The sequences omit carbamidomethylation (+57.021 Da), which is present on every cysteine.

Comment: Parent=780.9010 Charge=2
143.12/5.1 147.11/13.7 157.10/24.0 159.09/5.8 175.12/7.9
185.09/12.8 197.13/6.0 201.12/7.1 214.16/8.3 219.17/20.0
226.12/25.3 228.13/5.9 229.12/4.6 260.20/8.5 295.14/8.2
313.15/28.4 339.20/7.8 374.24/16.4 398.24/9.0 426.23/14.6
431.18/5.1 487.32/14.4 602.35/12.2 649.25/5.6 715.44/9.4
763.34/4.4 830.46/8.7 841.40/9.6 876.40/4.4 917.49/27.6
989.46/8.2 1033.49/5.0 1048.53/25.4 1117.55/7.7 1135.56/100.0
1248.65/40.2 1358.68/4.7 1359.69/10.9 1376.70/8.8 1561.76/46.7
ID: SPQISMSDIDLNLK
Estimated confidence: confident, 99%
Formula: C66H113N17O24S; Precursor error: +0.6 ppm; Matched intensity: 76%; Organism: Homo sapiens; Measured neutral mass: 1559.787 Da
Peak assignments:
143.12/5.1[?] 147.11/13.7[y1] 157.10/24.0[a2] 159.09/5.8[?] 175.12/7.9[?]
185.09/12.8[b2] 197.13/6.0[?] 201.12/7.1[IS internal] 214.16/8.3[?] 219.17/20.0[?]
226.12/25.3[PQ internal] 228.13/5.9[LN internal] 229.12/4.6[DI internal] 260.20/8.5[y2] 295.14/8.2[b3-H2O]
313.15/28.4[b3] 339.20/7.8[PQI internal] 374.24/16.4[y3] 398.24/9.0[a4] 426.23/14.6[b4]
431.18/5.1[SDID internal] 487.32/14.4[y4] 602.35/12.2[y5] 649.25/5.6[?] 715.44/9.4[y6]
763.34/4.4[?] 830.46/8.7[y7] 841.40/9.6[?] 876.40/4.4[?] 917.49/27.6[y8]
989.46/8.2[?] 1033.49/5.0[?] 1048.53/25.4[y9] 1117.55/7.7[y10-H2O] 1135.56/100.0[y10]
1248.65/40.2[y11] 1358.68/4.7[?] 1359.69/10.9[y12-NH3] 1376.70/8.8[y12] 1561.76/46.7[?]

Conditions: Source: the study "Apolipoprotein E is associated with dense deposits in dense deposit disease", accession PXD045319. Species: Homo sapiens. Sample conditions: material: laser-microdissected glomeruli (FFPE kidney biopsy); clinical group: dense deposit disease. The digestion used trypsin.